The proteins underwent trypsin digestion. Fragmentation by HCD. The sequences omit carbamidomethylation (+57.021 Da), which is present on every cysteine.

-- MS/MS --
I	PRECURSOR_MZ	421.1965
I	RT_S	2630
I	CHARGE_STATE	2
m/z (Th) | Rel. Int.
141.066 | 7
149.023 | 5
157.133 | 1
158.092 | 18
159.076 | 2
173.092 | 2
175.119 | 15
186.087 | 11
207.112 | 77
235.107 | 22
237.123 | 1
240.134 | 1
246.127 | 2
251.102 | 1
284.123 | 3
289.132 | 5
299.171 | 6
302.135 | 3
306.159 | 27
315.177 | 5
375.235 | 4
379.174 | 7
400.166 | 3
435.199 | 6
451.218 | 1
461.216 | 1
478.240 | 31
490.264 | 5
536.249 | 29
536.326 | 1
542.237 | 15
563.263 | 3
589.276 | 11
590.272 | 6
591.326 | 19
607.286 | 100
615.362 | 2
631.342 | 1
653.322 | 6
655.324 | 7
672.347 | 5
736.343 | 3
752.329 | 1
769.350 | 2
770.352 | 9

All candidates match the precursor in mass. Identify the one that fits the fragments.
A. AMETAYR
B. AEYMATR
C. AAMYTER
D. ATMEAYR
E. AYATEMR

E (AYATEMR). Counting the matched b and y ions gives 2 for A, 3 for B, 2 for C, 3 for D and 7 for E.

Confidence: near certain, 99%
Interpreted peaks: {"y1": 175.119, "y2": 306.159, "y3": 435.199, "y4": 536.249, "y5": 607.286, "y6": 770.352, "b2": 235.107, "y1-NH3": 158.092, "y2-NH3": 289.132, "y5-H2O": 589.276, "a2": 207.112, "internal-AT": 173.092, "internal-ATE-H2O": 284.123, "internal-ATE": 302.135}
Another precursor seems to contribute: NAIYGM[+15.9949]R [z=2] - b2 186.087, b3 299.171, y3 379.174, y4 542.237, y5 655.324